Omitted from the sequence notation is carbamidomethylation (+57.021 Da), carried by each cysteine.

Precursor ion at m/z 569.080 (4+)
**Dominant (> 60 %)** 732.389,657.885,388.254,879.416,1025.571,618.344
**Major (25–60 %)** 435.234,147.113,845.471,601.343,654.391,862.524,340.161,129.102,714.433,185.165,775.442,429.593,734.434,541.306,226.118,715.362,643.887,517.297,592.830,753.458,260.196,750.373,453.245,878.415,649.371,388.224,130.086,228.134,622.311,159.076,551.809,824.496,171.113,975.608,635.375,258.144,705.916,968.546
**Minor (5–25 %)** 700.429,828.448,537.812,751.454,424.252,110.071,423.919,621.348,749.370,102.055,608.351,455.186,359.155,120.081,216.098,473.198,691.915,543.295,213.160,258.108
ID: VLHRDLKPQNLLINTEGAIK as its M+1 isotope
Reliability: 90%
Could also be: none
Mods: none
Molecular formula: C101H174N30O29
Monoisotopic mass: 2271.3063 Da
Matched intensity: 55%
Cleavages seen: 13 of 19
Protein match: Cyclin-dependent kinase 2 (CDK2, P24941)
Location: 123-142
Measured neutral mass: 2272.291 Da (M+1 peak)
Order not fixed by the main ion series: V1-L2, H3-D5, P8-N10, G17-A18
Peaks accounted for: 102.055 (immonium E) | 110.071 (immonium H) | 129.102 (y1-18) | 130.086 (y1-17) | 147.113 (y1) | 185.165 (a2) | 213.160 (b2) | 216.098 (int. NT) | 226.118 (int. PQ) | 228.134 (int. NL) | 258.108 (int. EGA) | 260.196 (y2) | 340.161 (int. PQN) | 359.155 (int. TEGA) | 388.254 (y4) | 453.245 (int. PQNL) | 517.297 (y5) | 592.830 (b10-17^2) | 601.343 (b10^2) | 618.344 (y6) | 621.348 (b5) | 649.371 (b11-17^2) | 657.885 (b11^2) | 705.916 (b12-17^2) | 714.433 (b12^2) | 715.362 (y7-17) | 732.389 (y7) | 734.434 (b6) | 828.448 (y8-17) | 845.471 (y8) | 862.524 (b7)

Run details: The sample was prepared from Homo sapiens. Experimental condition: strain: HEK293; material: cells; extract: total proteome; method: SILAC labelling; fraction: 07. The proteins had been digested by trypsin. The technique used to fragment the peptides was HCD.